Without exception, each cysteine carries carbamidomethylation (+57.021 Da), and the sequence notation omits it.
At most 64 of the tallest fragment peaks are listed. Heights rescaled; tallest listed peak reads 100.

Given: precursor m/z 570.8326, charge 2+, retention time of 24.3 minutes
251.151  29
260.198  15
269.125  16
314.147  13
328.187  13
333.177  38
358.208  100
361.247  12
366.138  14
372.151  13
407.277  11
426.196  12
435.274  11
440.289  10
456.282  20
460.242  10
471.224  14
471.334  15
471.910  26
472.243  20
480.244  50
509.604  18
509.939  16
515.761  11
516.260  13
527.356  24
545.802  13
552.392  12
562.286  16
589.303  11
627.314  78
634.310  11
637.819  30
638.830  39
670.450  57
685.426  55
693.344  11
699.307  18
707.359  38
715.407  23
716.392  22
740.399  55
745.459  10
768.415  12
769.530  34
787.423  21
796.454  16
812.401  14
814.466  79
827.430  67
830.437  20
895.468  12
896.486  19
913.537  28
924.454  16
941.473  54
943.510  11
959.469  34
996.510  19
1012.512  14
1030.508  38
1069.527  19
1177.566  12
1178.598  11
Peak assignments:
y2 +LK	260.20
y3 +T	361.25
y6 +VPL	670.45
y7 +V	769.53
b4	372.15
b5 +V	471.22
y8-H2O^2	440.29
Peptide: GGEQVVPLTLK (prob. 90%)
Chemical formula: C51H89N13O16; Theoretical neutral mass: 1139.6550 Da; Mass error: -3.8 ppm; Backbone bonds with an ion: 4 of 10; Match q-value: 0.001; Source protein: Alpha-2-macroglobulin (MXAN_0585, Q1DES0); Location: 993-1003; Observed mass: 1139.651 Da; Order not fixed by the main ion series: G1-Q4, V6-L8, L10-K11

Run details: The sample material stems from Myxococcus xanthus DK 1622. The sample: strain: DK1622 background; material: cells. Digestion protease: trypsin. Fragment spectra were generated by HCD and measured on Orbitrap Exploris 480.